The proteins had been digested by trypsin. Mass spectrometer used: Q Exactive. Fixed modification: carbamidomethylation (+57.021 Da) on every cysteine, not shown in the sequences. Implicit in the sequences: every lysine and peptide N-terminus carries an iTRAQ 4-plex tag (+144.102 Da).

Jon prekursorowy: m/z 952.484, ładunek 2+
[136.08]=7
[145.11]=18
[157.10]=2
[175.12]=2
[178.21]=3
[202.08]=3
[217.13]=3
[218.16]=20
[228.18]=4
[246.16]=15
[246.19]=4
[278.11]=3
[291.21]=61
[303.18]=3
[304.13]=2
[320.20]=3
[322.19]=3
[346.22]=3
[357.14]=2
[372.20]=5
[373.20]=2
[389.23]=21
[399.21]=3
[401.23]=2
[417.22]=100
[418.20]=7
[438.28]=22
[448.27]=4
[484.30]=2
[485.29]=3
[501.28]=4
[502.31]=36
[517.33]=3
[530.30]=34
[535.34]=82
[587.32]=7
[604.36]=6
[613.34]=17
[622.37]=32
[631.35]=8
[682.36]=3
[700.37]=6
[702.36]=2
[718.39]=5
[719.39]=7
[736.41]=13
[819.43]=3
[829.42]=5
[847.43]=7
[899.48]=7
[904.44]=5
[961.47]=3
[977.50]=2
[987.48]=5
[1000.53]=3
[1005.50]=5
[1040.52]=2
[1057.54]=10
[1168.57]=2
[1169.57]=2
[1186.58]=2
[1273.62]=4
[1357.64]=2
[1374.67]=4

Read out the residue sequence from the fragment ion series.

For precursor m/z 952.484 and charge 2+: neutral mass 1902.953 Da.

The y-ion series, read from the C-terminus, with a start of 19.018 (water plus a proton):
y1 291.21: +272.19 = K(+144.10)
y2 438.28: +147.07 = F
y3 535.34: +97.06 = P
y4 622.37: +87.03 = S
y5 736.41: +114.04 = N
y6 899.48: +163.07 = Y
y7 1000.53: +101.05 = T
y8 1057.54: +57.01 = G
y9 1186.58: +129.04 = E
y10 1273.62: +87.04 = S
y11 1374.67: +101.05 = T
Step from the final y ion to the whole peptide (MH+): 529.29 = a gap, left open

Start at 1.007 (a proton) and follow the b series from the N-terminus:
b1 246.16: +245.15 = T with the terminal +144.10
b2 303.18: +57.02 = G
b3 417.22: +114.04 = N
b4 530.30: +113.08 = L/I
b5 631.35: +101.05 = T
b6 718.39: +87.04 = S
b7 847.43: +129.04 = E
b8 904.44: +57.01 = G
b9 1005.50: +101.06 = T
b10 1168.57: +163.07 = Y

The peptide comes out as TGNITSEGTYNSPFK, calculated mass 1902.957 Da. Telling L from I takes more than these masses.

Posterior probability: 99%
Assigned peaks:
mz,ion
136.08,immonium Y
145.11,whole tag
202.08,int(NS)
218.16,a1+
246.16,b1+
278.11,int(YN)
291.21,y1+
303.18,b2+
389.23,a3+
399.21,b3-H2O+
417.22,b3+
438.28,y2+
502.31,a4+
517.33,y3-H2O+
530.30,b4+
535.34,y3+
604.36,y4-H2O+
613.34,b5-H2O+
622.37,y4+
631.35,b5+
700.37,b6-H2O+
718.39,b6+
719.39,y5-NH3+
736.41,y5+
819.43,a7+
829.42,b7-H2O+
847.43,b7+
899.48,y6+
904.44,b8+
977.50,a9+
987.48,b9-H2O+
1000.53,y7+
1005.50,b9+
1040.52,y8-NH3+
1057.54,y8+
1168.57,b10+
1169.57,y9-NH3+
1186.58,y9+
1273.62,y10+
1357.64,y11-NH3+
1374.67,y11+